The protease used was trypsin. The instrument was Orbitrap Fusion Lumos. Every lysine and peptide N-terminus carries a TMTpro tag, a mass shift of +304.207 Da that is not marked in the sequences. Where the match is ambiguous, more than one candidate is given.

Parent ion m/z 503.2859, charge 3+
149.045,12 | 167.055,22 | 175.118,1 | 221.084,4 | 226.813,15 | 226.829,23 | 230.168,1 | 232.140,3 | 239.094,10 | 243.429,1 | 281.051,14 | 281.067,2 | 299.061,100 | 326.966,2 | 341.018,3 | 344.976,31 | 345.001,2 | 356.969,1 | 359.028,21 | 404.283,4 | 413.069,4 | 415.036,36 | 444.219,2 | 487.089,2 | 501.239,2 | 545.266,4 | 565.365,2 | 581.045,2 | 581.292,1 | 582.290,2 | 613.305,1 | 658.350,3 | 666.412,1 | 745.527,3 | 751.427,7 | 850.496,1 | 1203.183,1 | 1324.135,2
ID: FLADVITPDGR
Confidence: 90%
Other candidates: n/a
Modifications: only the fixed ones
Molecular formula: C62[13C]7H111N15[15N]2O20
Calculated mass: 1506.8367 Da
Error: -0.5 ppm
Matched intensity: 7%
Backbone bonds with an ion: 7 of 10
Peak identities:
b4	751.427
y5	545.266
y6	658.350
y2	232.140
y4	444.219
b2	565.365
y1	175.118
b5	850.496